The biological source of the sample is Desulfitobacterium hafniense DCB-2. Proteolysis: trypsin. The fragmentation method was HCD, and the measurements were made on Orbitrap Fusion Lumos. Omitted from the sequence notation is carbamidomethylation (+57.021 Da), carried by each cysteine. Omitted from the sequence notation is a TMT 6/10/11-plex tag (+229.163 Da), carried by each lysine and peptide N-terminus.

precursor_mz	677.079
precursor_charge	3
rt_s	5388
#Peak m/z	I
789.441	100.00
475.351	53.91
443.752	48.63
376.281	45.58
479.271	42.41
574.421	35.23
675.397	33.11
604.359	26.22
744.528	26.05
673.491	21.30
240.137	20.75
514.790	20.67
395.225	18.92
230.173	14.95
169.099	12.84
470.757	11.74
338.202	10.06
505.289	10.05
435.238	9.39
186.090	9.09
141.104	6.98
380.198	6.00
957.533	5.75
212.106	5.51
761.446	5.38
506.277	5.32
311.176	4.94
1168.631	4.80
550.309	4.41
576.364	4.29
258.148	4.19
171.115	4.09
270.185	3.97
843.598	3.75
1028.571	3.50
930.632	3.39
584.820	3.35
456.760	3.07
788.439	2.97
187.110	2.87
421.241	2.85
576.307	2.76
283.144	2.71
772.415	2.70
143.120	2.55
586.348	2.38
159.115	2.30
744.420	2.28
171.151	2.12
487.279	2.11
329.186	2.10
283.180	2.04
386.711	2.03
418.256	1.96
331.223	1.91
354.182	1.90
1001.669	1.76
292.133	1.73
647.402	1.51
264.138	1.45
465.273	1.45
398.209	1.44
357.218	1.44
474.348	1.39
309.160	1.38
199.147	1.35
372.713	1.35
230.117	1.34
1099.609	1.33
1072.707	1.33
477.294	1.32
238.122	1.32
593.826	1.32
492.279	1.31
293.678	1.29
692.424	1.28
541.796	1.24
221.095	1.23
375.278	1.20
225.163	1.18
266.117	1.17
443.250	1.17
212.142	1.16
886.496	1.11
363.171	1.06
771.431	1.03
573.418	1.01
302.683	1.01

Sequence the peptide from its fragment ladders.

Converting the precursor at m/z 677.079 (3+) to neutral mass gives 2028.215 Da.

y series, read from the C-terminus, starting from water plus a proton (19.018):
y1 376.281: +357.263 = K(+229.16)
y2 475.351: +99.070 = V
y3 574.421: +99.070 = V
y4 673.491: +99.070 = V
y5 744.528: +71.037 = A
y6 843.598: +99.070 = V
y7 930.632: +87.034 = S
y8 1001.669: +71.037 = A
y9 1072.707: +71.038 = A
End of the y ladder to MH+: 956.52 = residues left unassigned

b fragments, read from the N-terminus, starting with one proton (1.007):
b1 331.223: +330.216 = T with the terminal +229.16
b2 418.256: +87.033 = S
b3 505.289: +87.033 = S
b4 604.359: +99.070 = V
b5 675.397: +71.038 = A
b6 789.441: +114.044 = N
b7 886.496: +97.055 = P
b8 957.533: +71.037 = A
b9 1028.571: +71.038 = A
b10 1099.609: +71.038 = A

Result: TSSVANPAAASVAVVVK, 2028.198 Da (calculated).

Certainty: 0.99
Ions assigned: PA-CO internal = 141.104; VA-CO internal = 143.120; SV-CO internal = 159.115; PA internal = 169.099; VA internal = 171.115; VV-CO internal = 171.151; AN internal = 186.090; SV internal = 187.110; VV internal = 199.147; NP internal = 212.106; AAS internal = 230.117; intact tag = 230.173; PAA internal = 240.137; SVA internal = 258.148; VAV internal = 270.185; ANP internal = 283.144; PAAA internal = 311.176; AASV internal = 329.186; b1 = 331.223; ANPA internal = 354.182; SVAV internal = 357.218; y1 = 376.281; PAAAS internal = 398.209; b2 = 418.256; y2 = 475.351; a3 = 477.294; b3-H2O = 487.279; b3 = 505.289; y3 = 574.421; a4 = 576.364; b4-H2O = 586.348; b4 = 604.359; a5 = 647.402; y4 = 673.491; b5 = 675.397; y5 = 744.528; a6 = 761.446; b6-H2O = 771.431; b6-NH3 = 772.415; b6 = 789.441; y6 = 843.598; b7 = 886.496; y7 = 930.632; b8 = 957.533; y8 = 1001.669; b9 = 1028.571; y9 = 1072.707; b10 = 1099.609; b11-H2O = 1168.631